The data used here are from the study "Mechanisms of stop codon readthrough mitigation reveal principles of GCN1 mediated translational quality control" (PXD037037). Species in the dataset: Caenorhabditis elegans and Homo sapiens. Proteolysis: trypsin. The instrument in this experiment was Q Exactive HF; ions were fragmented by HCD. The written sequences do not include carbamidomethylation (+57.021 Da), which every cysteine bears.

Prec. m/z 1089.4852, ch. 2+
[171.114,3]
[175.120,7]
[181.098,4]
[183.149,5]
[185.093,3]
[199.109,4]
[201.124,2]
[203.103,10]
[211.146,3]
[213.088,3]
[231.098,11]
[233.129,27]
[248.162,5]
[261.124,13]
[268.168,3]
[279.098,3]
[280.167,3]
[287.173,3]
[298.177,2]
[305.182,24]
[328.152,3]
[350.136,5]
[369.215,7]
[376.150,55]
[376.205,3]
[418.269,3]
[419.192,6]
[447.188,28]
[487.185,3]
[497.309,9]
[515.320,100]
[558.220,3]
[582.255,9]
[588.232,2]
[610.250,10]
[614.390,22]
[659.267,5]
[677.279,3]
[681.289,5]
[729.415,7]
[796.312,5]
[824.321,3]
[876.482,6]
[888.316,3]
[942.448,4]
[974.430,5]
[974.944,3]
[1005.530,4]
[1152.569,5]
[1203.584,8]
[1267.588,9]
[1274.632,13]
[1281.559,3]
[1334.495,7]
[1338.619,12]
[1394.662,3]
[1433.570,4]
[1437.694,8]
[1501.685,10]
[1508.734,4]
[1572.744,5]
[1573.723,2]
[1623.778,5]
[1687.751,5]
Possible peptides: {"TEPYDAYADM(ox)EFDVPIGTK": "99%"}
Modifications: oxidation on M10 | Elemental formula: C97H140N20O35S | Precursor mass error: +2.2 ppm | Bonds covered: 16 of 18 | Measured neutral mass: 2176.956 Da | Residues the ladder does not order: T1-E2, T18-K19
Identified fragments: {"171.114": "int IG", "183.149": "int PI-CO", "203.103": "a2", "211.146": "int PI", "213.088": "b2-H2O", "231.098": "b2", "233.129": "int PY-CO", "248.162": "y2", "261.124": "int PY", "279.098": "int YD", "287.173": "y3-H2O", "305.182": "y3", "328.152": "b3", "350.136": "int YDA", "369.215": "int PIGT", "376.150": "int PYD", "418.269": "y4", "447.188": "int PYDA", "497.309": "y5-H2O", "515.320": "y5", "588.232": "b5-H2O", "610.250": "int PYDAY", "614.390": "y6", "659.267": "b6-H2O", "677.279": "b6", "681.289": "int PYDAYA", "729.415": "y7", "876.482": "y8", "974.430": "y17++", "1005.530": "y9", "1152.569": "y10", "1203.584": "y11-CH4SO", "1267.588": "y11", "1274.632": "y12-CH4SO", "1338.619": "y12", "1437.694": "y13-CH4SO", "1501.685": "y13", "1508.734": "y14-CH4SO", "1572.744": "y14", "1687.751": "y15"}